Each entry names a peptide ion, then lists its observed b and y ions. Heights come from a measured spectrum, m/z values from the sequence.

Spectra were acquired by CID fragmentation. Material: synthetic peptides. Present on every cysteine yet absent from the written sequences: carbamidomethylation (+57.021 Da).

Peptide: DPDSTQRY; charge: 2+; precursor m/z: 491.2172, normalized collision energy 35
182.081 27 y1
213.087 40 b2
284.148 2 y4²⁺
328.114 76 b3
338.182 42 y2
385.177 7 y6²⁺
400.680 59 b7²⁺
415.146 53 b4
433.704 77 y7²⁺
466.241 71 y3
516.194 13 b5
567.289 99 y4
644.252 15 b6
654.321 100 y5
769.348 69 y6
800.353 41 b7
866.400 1 y7

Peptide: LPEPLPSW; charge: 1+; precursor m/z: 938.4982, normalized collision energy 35
292.129 8 y2
340.187 6 b3
389.182 100 y3
437.239 14 b4
502.266 6 y4
550.324 71 b5
599.319 85 y5
647.376 4 b6
728.361 6 y6
734.408 21 b7
825.414 19 y7

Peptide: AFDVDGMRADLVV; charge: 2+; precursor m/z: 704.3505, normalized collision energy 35
219.113 5 b2
330.239 3 y3
334.140 32 b3
430.737 1 y8²⁺
433.208 14 b4
445.266 4 y4
488.250 2 y9²⁺
516.303 1 y5
537.784 2 y10²⁺
539.735 6 b10²⁺
548.235 25 b5
595.298 8 y11²⁺
596.277 3 b11²⁺
605.257 5 b6
645.811 4 b12²⁺
668.832 4 y12²⁺
672.404 44 y6
736.297 16 b7
803.444 14 y7
860.466 67 y8
892.398 2 b8
963.435 2 b9
975.493 100 y9
1074.561 20 y10
1189.588 23 y11

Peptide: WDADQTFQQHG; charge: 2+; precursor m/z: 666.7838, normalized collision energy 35
213.098 15 y2
302.114 27 b2
341.157 15 y3
359.169 6 y6²⁺
373.151 15 b3
423.199 8 y7²⁺
469.215 40 y4
480.712 8 y8²⁺
488.178 33 b4
516.231 12 y9²⁺
573.744 52 y10²⁺
616.284 100 y5
629.268 90 b10²⁺
717.331 88 y6
845.390 38 y7
864.352 15 b7
960.417 40 y8
992.411 10 b8
1031.454 58 y9
1120.469 4 b9
1146.481 10 y10

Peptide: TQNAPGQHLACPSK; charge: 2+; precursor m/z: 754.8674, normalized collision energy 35
230.114 6 b2
331.198 13 y3
344.156 6 b3
415.194 14 b4
474.238 3 b9²⁺
491.228 10 y4
547.774 19 y10²⁺
562.265 10 y5
583.293 5 y11²⁺
640.314 26 y12²⁺
675.349 8 y6
681.815 3 b13²⁺
697.326 3 b7
704.344 2 y13²⁺
812.408 12 y7
834.385 4 b8
940.467 2 y8
947.469 9 b9
997.488 6 y9
1018.506 15 b10
1094.541 100 y10
1165.578 13 y11
1178.537 20 b11
1279.621 14 y12

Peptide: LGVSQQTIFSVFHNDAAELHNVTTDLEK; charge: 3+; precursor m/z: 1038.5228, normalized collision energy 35
353.685 4 y6²⁺
357.213 4 b4
389.239 12 y3
485.272 6 b5
504.266 6 y4
528.770 6 y9²⁺
585.312 9 y10²⁺
605.314 7 y5
613.330 9 b6
649.833 5 y11²⁺
685.352 6 y12²⁺
706.362 26 y6
714.378 7 b7
720.870 16 y13²⁺
722.883 4 b13²⁺
778.384 7 y14²⁺
779.904 2 b14²⁺
805.430 18 y7
827.462 13 b8
835.405 20 y15²⁺
837.418 6 b15²⁺
872.936 7 b16²⁺
903.935 29 y16²⁺
908.455 15 b17²⁺
919.473 51 y8
972.976 13 b18²⁺
974.531 14 b9
977.469 69 y17²⁺
1027.003 38 y18²⁺
1029.518 7 b19²⁺
1056.532 47 y9
1061.563 15 b10
1070.519 82 y19²⁺
1098.048 13 b20²⁺
1144.053 100 y20²⁺
1155.069 12 b21²⁺
1160.631 4 b11
1169.616 32 y10
1200.595 75 y21²⁺
1204.603 25 b22²⁺
1251.119 69 y22²⁺
1255.127 11 b23²⁺
1298.659 18 y11
1305.651 20 b24²⁺
1307.699 14 b12
1315.148 33 y23²⁺
1363.164 24 b25²⁺
1369.696 18 y12
1379.178 13 y24²⁺
1419.707 16 b26²⁺
1422.694 49 y25²⁺
1440.733 16 y13
1444.758 9 b13
1472.228 2 y26²⁺
1484.228 9 b27²⁺
1500.739 4 y27²⁺
1555.760 6 y14
1558.801 2 b14
1669.803 6 y15
1673.828 9 b15
1744.865 1 b16
1806.862 2 y16
1815.902 2 b17
1944.945 2 b18
1953.930 2 y17

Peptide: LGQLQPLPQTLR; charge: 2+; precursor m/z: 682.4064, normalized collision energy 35
299.171 10 b3
389.251 1 y3
412.255 9 b4
540.314 29 b5
597.354 2 y10²⁺
614.362 20 y5
637.367 1 b6
727.446 2 y6
750.451 10 b7
824.499 100 y7
952.557 16 y8
975.562 1 b9
1065.641 5 y9
1189.694 2 b11

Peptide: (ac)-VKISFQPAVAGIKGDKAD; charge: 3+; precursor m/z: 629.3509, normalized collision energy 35
205.082 1 y2
224.606 3 y4²⁺
270.181 4 b2
333.177 2 y3
373.706 2 y7²⁺
383.265 15 b3
402.217 2 y8²⁺
421.742 3 b7²⁺
437.735 3 y9²⁺
457.261 3 b8²⁺
470.297 3 b4
487.269 4 y10²⁺
505.225 9 y5
506.795 4 b9²⁺
542.313 2 b10²⁺
571.314 24 y12²⁺
617.366 4 b5
635.344 2 y13²⁺
708.878 22 y14²⁺
745.424 5 b6
746.404 4 y7
752.394 100 y15²⁺
777.438 2 b15²⁺
803.426 13 y8
808.936 76 y16²⁺
841.485 9 b16²⁺
842.477 5 b7
872.983 2 y17²⁺
874.463 11 y9
913.514 3 b8
973.531 4 y10
1012.583 1 b9
1044.568 1 y11
1140.641 2 b11
1141.621 11 y12

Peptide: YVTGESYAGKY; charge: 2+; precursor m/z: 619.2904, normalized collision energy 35
182.081 2 y1
263.139 17 b2
310.176 3 y2
364.187 6 b3
367.198 11 y3
421.208 2 b4
438.235 8 y4
488.225 7 y9²⁺
528.753 7 b10²⁺
537.759 10 y10²⁺
550.251 8 b5
601.298 18 y5
637.283 3 b6
688.330 12 y6
800.346 6 b7
817.373 5 y7
871.383 11 b8
874.394 17 y8
928.405 7 b9
975.442 100 y9
1056.500 18 b10
1074.510 2 y10

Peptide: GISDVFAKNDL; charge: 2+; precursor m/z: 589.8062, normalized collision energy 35
171.113 2 b2
247.129 8 y2
258.145 4 b3
280.656 1 y5²⁺
354.190 2 y6²⁺
361.172 9 y3
373.172 10 b4
403.724 3 y7²⁺
409.724 2 b8²⁺
461.237 5 y8²⁺
466.745 5 b9²⁺
472.240 55 b5
489.267 42 y4
504.753 13 y9²⁺
524.259 85 b10²⁺
560.304 51 y5
561.295 46 y10²⁺
619.309 23 b6
690.346 40 b7
707.372 100 y6
806.441 15 y7
818.441 85 b8
921.468 11 y8
932.484 17 b9
1008.500 27 y9
1047.510 27 b10